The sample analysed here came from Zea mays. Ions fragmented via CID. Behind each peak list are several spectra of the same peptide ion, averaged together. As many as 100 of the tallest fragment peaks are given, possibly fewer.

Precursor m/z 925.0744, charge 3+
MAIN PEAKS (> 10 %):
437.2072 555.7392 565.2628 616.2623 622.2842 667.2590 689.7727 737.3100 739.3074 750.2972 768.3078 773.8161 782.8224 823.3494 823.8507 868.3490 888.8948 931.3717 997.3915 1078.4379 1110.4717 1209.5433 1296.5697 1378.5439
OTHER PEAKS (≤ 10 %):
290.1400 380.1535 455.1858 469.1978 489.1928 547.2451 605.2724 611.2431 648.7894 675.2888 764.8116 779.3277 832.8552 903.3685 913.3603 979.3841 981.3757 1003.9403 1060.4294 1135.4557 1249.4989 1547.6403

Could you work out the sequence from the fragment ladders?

The 3+ precursor ion, m/z 925.0744, has neutral mass 2772.201 Da.

For the y series, read from the C-terminus and start from water plus a proton (19.018):
y2 290.1400: +271.1222 = a gap consistent with D + R
y3 437.2072: +147.0672 = F
y4 565.2628: +128.0556 = Q
y5 622.2842: +57.0214 = G
y6 737.3100: +115.0258 = D
y7 868.3490: +131.0390 = M
y8 997.3915: +129.0425 = E
y9 1110.4717: +113.0802 = L/I
y10 1209.5433: +99.0716 = V
y11 1296.5697: +87.0264 = S
Beyond the last y ion, up to the whole peptide (MH+): 1476.64 = an unread stretch

Stepping through the b ions from the N-terminus, beginning from a proton (1.007):
b 455.1858: +454.1785 = an unread stretch
b 667.2590: +212.0732 = a gap consistent with D + P
b 768.3078: +101.0488 = T
b 931.3717: +163.0639 = Y
b 1078.4379: +147.0662 = F
b 1135.4557: +57.0178 = G
b 1249.4989: +114.0432 = N
b 1378.5439: +129.0450 = E

Given the precursor mass, the b ion at 1378.5439 and the y ion at 1296.5697 break bonds that are 99.10 apart: V

Putting the steps together: [454.1785 Da][212.0732 Da]TYFGNEVSVLEMDGQF[271.1222 Da]. This is not a full sequence. Any L could be I.

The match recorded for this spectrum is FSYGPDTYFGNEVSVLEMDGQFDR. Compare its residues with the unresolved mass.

FSYG weighs 454.185, for the gap of 454.1785.
PD weighs 212.080, for the gap of 212.0732.
DR weighs 271.128, for the gap of 271.1222.
Its calculated mass is 2772.201 Da, and the precursor gives 2772.201.

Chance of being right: 0.99
Assigned peaks:
290.1400 y2
437.2072 y3
565.2628 y4
622.2842 y5
737.3100 y6
868.3490 y7
997.3915 y8
1110.4717 y9
555.7392 y9(2+)
1209.5433 y10
605.2724 y10(2+)
1296.5697 y11
648.7894 y11(2+)
455.1858 b4
667.2590 b6
768.3078 b7
931.3717 b8
1078.4379 b9
1135.4557 b10
1249.4989 b11
1378.5439 b12
979.3841 y8-18
380.1535 b3-18
750.2972 b7-18
913.3603 b8-18
1060.4294 b9-18
903.3685 a8
469.1978 int(TYFG)
489.1928 int(LEMD)